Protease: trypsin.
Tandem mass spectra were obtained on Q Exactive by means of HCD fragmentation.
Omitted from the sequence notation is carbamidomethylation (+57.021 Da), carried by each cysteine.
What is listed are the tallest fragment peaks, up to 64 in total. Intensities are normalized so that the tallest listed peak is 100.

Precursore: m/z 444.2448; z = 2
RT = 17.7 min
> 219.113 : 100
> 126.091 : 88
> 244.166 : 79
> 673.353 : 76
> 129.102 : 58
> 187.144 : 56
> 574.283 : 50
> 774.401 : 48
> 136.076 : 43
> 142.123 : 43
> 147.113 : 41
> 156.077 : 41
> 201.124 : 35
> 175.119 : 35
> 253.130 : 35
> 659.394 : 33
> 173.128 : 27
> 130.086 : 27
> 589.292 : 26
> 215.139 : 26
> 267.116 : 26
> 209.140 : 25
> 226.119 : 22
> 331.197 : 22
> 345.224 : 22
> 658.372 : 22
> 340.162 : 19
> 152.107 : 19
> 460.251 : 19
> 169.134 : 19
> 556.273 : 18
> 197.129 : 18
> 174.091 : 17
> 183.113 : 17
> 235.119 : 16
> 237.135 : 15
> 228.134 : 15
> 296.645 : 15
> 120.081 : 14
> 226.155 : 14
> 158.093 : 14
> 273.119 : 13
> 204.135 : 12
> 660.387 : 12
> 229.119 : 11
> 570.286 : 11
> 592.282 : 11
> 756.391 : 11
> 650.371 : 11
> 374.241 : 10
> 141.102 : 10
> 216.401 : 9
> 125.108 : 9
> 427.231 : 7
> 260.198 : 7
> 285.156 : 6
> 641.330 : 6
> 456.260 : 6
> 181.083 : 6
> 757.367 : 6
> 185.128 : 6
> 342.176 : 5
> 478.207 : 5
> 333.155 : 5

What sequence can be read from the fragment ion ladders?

Precursor m/z = 444.2448, charge = 2+, neutral mass = 886.475 Da.

y ions in order from the C-terminus, measured from water plus a proton (19.018):
y1 147.113: +128.095 = K
y2 244.166: +97.053 = P
y3 331.197: +87.031 = S
y5 574.283: +243.086 = a gap consistent with D + Q, or E + N, or G + W
y6 673.353: +99.070 = V
y7 774.401: +101.048 = T
MH+ - last y ion: 113.08 = L/I

Together the steps give LTV[243.086]SPK, with each open stretch written as its mass. L = Leu or Ile.

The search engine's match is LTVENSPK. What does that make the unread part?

EN weighs 243.086, for the gap of 243.086.
The whole peptide comes to 886.476 Da, against 886.475 measured.

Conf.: secure, 99%
Peaks accounted for: y1-H2O at 129.102, y1-NH3 at 130.086, y1 at 147.113, a2 at 187.144, b2-H2O at 197.129, b2 at 215.139, y2-H2O at 226.155, y2 at 244.166, y3 at 331.197, y4-H2O at 427.231, y5-H2O at 556.273, y5 at 574.283, y6 at 673.353, y7-H2O at 756.391, y7-NH3 at 757.367, y7 at 774.401